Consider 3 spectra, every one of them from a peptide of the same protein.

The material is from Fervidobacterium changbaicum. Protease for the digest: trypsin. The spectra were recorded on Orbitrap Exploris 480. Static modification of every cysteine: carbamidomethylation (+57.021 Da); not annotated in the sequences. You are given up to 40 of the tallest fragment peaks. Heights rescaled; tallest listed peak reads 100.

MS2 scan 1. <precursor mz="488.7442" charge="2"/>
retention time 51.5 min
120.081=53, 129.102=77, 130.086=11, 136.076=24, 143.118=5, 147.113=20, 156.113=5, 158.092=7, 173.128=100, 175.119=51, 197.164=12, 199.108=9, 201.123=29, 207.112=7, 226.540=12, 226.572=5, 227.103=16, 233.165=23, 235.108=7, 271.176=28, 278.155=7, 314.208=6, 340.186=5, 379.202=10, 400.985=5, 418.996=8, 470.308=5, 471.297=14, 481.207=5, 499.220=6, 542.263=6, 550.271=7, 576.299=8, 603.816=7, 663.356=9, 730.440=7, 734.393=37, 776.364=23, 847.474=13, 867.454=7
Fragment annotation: 147.11 y1 +K, 278.16 y2 +M, 379.20 y3 +T, 542.26 y4 +Y, 776.36 y6 +SF, 201.12 b2 +TV, 129.10 y1-H2O, 130.09 y1-NH3, 173.13 a2, 207.11 internal SF-CO, 235.11 internal SF, 499.22 internal SFYT, 120.08 immonium F, 136.08 immonium Y
Candidate sequences: {"TVSFYTMK": "99%"}
Apparently also in the isolation window: KIAINGFGR (2+), giving 175.12 y1, 550.27 y5, 663.36 y6, 734.39 y7, 847.47 y8

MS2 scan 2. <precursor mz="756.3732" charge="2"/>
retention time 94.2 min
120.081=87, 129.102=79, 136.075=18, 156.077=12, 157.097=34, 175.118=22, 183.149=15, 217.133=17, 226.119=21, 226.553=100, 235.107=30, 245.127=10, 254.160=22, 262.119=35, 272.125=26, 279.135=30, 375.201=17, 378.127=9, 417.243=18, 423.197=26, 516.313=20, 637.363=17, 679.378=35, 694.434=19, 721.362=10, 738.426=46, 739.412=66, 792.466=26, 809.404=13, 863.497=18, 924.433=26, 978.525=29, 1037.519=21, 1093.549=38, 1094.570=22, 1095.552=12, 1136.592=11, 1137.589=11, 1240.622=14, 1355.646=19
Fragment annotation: 175.12 y1 +R, 417.24 y3 +IE, 516.31 y4 +V, 679.38 y5 +Y, 792.47 y6 +L, 863.50 y7 +A, 978.53 y8 +D, 1093.55 y9 +D, 1240.62 y10 +F, 1355.65 y11 +D, 157.10 b2 +GV, 272.13 b3 +D, 129.10 a2, 378.13 internal DFD, 120.08 immonium F, 136.08 immonium Y
Candidate sequences: {"GVDFDDALYVIER": "99%"}

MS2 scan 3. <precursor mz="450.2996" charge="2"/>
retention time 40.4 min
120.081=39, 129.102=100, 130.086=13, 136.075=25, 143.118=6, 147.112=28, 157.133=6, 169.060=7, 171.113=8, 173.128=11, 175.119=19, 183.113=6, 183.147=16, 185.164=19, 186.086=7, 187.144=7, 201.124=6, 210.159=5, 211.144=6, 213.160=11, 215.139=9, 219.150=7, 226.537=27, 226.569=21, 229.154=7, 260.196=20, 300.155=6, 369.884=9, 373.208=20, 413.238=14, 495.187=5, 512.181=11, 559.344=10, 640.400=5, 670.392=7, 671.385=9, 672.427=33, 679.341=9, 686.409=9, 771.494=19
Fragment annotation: 147.11 y1 +K, 260.20 y2 +I, 559.34 y5 +GIE, 672.43 y6 +L, 771.49 y7 +V, 640.40 b6, 129.10 y1-H2O, 130.09 y1-NH3, 210.16 b2-H2O, 211.14 b2-NH3, 300.16 internal GIE, 413.24 internal LGIE
Candidate sequences: {"KVLGIEIK": "99%"}

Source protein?
Phenylalanine--tRNA ligase beta subunit (pheT, A0ABX5QRP1).

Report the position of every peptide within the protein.
GVDFDDALYVIER (358-370), KVLGIEIK (409-416), TVSFYTMK (600-607).

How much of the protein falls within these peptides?
4% of the protein: 29 of 780 residues.